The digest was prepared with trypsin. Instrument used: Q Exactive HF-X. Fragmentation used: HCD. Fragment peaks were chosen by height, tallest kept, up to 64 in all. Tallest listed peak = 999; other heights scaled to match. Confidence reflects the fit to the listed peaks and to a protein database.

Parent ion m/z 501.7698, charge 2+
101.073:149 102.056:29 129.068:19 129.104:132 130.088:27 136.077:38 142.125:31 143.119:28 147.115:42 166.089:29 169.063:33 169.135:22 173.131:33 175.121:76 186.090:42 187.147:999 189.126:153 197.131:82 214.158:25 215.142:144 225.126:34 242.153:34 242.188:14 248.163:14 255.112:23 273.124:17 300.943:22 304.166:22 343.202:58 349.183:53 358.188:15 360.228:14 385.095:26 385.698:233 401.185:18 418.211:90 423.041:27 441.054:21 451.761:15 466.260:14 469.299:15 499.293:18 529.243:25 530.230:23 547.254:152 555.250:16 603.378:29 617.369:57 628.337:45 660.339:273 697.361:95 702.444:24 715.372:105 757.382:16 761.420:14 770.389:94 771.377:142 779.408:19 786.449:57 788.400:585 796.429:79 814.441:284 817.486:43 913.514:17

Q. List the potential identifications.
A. TIQLENER
How sure: very strong

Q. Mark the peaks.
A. a(2) = 187.147, y(6) = 788.400, y(5) = 660.339, y(6)-H2O++ = 385.698, y(4) = 547.254, immonium Q = 101.073, b(2) = 215.142, y(6)-NH3 = 771.377, y(6)-H2O = 770.389, y(3) = 418.211, b(2)-H2O = 197.131, y(1) = 175.121, b(3) = 343.202, internal IQ = 242.153, immonium E = 102.056, y(4)-H2O = 529.243, internal IQ-CO = 214.158, y(4)-NH3 = 530.230, y(2) = 304.166, y(3)-NH3 = 401.185

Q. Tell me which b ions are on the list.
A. b2 and b3.

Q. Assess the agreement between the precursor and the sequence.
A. Using the theoretical m/z of 501.7644, one obtains an error of +10.8 ppm.

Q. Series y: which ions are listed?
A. y1, y2, y3, y4, y5 and y6.